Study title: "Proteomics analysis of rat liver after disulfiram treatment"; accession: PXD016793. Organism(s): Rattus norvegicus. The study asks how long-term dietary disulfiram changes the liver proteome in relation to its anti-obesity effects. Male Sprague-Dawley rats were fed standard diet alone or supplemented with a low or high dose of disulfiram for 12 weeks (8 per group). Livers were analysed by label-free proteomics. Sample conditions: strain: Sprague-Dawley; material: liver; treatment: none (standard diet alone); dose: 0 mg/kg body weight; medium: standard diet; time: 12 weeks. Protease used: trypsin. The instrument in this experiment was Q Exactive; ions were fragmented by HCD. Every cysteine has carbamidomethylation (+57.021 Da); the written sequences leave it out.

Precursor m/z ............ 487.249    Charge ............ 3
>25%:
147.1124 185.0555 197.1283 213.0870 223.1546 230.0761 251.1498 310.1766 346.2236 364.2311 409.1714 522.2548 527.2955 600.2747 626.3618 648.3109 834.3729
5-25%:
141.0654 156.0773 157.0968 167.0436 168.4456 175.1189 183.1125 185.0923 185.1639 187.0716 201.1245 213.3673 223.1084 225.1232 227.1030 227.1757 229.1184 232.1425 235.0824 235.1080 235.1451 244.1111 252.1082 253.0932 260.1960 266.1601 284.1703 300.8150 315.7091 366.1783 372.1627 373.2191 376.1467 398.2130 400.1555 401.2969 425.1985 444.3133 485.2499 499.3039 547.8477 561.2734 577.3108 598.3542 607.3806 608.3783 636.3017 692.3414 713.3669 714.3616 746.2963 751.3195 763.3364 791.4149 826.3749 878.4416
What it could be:
#1 HLLYVADSYNHK: almost certain, 99%
PTMs: none
Elemental formula: C67H98N18O19
Intensity explained: 37%
Backbone bonds with an ion: 10 of 11
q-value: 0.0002
Source protein: NHL repeat containing 2 (Nhlrc2, A0ABK0M4I3)
Residues: 487-498
Observed mass: 1458.725 Da
Order not shown by the fragments: H1-L2
Peaks accounted for:
mz,ion
527.30,b4
147.11,y1
251.15,b2
364.23,b3
223.15,a2
648.31,y5
346.22,b3-H2O
626.36,b5
834.37,y7
409.17,y7-NH3++
763.34,y6
284.17,y2
499.30,a4
398.21,y3
561.27,y4
746.30,y6-NH3
266.16,y2-H2O